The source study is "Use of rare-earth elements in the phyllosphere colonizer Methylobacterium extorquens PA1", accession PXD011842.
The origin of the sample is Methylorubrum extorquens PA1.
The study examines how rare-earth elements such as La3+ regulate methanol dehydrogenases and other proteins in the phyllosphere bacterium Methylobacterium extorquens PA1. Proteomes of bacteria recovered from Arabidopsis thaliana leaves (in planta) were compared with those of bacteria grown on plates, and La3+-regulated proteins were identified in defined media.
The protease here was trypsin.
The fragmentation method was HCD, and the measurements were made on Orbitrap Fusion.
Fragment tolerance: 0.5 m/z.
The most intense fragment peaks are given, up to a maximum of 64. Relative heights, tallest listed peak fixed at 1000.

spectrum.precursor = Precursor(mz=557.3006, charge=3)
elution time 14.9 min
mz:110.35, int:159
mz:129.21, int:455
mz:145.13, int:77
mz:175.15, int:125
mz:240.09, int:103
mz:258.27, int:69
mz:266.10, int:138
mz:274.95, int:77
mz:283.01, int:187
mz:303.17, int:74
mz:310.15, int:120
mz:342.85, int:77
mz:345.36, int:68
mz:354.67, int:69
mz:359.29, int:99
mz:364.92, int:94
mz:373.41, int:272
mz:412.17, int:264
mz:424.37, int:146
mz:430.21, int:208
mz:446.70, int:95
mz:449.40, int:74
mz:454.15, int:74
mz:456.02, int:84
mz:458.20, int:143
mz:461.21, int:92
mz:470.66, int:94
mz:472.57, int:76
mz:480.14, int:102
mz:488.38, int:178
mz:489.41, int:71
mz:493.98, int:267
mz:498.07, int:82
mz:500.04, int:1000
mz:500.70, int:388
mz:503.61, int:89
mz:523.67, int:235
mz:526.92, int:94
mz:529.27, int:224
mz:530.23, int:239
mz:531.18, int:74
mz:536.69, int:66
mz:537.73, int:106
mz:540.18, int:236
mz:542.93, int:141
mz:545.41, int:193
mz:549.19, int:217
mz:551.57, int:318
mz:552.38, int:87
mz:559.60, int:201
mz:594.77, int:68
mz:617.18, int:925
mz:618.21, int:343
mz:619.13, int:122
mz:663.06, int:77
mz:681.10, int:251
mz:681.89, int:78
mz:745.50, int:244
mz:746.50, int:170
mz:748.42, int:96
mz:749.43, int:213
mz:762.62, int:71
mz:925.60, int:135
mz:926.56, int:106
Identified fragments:
| m/z | ion |
|---|---|
| 175.15 | y1 +R |
| 359.29 | y3 +AL |
| 488.38 | y4 +E |
| 745.50 | y6 +KE |
| 430.21 | y7++ +L |
| 559.60 | y10++ +GTT |
| 681.10 | y12++ +KN(+0.98) |
| 749.43 | y13++ +H |
| 500.04 | y13+++ |
| 310.15 | b3 +TAH |
| 925.60 | b9 |
| 748.42 | b14++ |
| 145.13 | a2 |
| 373.41 | y6++ or y10+++ |
| 617.18 | y11++ or y5 |
| 551.57 | precursor-H2O+++ |
| 110.35 | H immonium |
| 489.41 | y4 13C |
Peptide call: TAHKN(+0.98)GTTLKEEALR
How sure: 65%
Close rivals: anything else 35%